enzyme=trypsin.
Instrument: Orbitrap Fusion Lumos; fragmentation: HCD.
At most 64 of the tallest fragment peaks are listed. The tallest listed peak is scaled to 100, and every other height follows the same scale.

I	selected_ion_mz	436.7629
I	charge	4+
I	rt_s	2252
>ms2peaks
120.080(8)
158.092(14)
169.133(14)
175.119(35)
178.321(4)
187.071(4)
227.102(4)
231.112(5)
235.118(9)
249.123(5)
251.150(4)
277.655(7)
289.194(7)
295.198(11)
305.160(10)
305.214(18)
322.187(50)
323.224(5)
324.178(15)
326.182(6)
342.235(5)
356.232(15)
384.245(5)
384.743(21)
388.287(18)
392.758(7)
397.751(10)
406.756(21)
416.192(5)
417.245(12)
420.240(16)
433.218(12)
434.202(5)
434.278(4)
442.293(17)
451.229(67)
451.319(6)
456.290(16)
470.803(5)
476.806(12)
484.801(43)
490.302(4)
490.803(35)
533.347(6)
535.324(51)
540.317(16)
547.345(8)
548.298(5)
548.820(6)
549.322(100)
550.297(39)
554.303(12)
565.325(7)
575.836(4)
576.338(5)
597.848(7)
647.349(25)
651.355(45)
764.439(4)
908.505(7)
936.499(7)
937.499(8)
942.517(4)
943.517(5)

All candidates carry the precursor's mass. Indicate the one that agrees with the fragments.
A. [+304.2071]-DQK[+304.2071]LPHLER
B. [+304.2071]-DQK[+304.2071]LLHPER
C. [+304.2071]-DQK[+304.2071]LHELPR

Select A ([+304.2071]-DQK[+304.2071]LPHLER). Count the b and y ions that match: 11 for A, 8 for B and 8 for C.

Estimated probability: 0.99
Interpreted peaks:
ion	m/z
y1	175.119
y3	417.245
y4	554.303
y4++	277.655
y5	651.355
y5++	326.182
y6	764.439
b1	420.240
b2	548.298
b3++	490.803
b4++	547.345
y1-NH3	158.092
intact tag	305.214